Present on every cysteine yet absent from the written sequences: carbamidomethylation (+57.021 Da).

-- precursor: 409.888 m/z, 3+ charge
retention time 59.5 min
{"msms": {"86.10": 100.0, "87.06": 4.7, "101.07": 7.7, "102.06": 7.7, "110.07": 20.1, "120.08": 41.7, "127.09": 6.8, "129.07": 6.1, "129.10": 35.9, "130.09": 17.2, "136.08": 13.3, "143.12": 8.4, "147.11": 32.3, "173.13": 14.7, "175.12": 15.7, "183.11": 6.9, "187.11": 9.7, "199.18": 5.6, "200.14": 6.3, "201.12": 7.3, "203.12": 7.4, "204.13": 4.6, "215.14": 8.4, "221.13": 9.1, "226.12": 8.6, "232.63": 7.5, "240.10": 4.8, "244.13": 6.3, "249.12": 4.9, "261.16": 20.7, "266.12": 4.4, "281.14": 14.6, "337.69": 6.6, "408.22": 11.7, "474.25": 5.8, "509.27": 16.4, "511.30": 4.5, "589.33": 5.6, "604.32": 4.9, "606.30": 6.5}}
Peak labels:
- y1, 147.11
- y2, 261.16
- y3, 408.22
- y4, 509.27
- b6, 606.30
- y1-H2O, 129.10
- y1-NH3, 130.09
- y2-NH3, 244.13
- b5-H2O, 474.25
- a2, 127.09
- internal-TV-CO, 173.13
- internal-TV-H2O, 183.11
- internal-TV, 201.12
- internal-IT, 215.14
- internal-TF-CO, 221.13
- internal-TF, 249.12
- imm(L/I), 86.10
- imm(N), 87.06
- imm(H), 110.07
- imm(F), 120.08
Interpretation: GPHTVNITFNK
How sure: 99%
Modified residues: none; Matched intensity: 71%; Bond coverage: 5 of 10; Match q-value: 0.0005; From protein: Calponin-homology (CH) domain-containing protein (fln-2, D0VWL6); Protein positions: 1989-1999; Observed mass: 1226.642 Da; Order taken from the database: G1-N6

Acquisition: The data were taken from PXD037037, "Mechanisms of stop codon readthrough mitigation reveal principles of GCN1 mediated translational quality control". Species listed for the study: Caenorhabditis elegans and Homo sapiens. Protein cleavage by trypsin. The peptide ions were fragmented by HCD; the mass spectrometer was Q Exactive HF.